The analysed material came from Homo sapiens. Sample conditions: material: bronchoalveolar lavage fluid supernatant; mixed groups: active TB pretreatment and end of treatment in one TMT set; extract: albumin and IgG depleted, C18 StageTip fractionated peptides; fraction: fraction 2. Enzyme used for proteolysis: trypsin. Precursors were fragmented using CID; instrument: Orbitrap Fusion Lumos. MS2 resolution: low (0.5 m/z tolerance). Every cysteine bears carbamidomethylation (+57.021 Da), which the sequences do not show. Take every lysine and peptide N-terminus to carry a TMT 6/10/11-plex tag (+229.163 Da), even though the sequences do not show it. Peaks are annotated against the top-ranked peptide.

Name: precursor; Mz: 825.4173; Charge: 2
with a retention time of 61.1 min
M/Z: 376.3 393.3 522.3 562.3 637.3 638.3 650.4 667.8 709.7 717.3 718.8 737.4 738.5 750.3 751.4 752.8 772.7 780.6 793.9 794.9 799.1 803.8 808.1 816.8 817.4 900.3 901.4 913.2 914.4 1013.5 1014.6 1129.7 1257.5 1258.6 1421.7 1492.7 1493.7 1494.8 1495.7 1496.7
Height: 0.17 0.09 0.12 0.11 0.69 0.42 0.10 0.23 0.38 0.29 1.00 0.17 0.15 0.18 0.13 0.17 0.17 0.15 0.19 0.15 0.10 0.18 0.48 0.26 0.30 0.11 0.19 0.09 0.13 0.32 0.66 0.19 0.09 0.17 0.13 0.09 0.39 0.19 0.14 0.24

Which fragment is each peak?
y1 (376.3), b1 (393.3), b2 (522.3), b3 (637.3), y3 (650.4), y4 (737.4), b4 (750.3), y5 (900.3), y6 (1013.5), y8 or b8-17 (1257.5)

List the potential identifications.
YEDLYSNCK
Certainty: 99%

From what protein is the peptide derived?
Cysteine-rich secretory protein 3 (CRISP3, P54108), residues 209 to 217.

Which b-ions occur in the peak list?
b1, b2, b3 and b4.

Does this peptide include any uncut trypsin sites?
None present.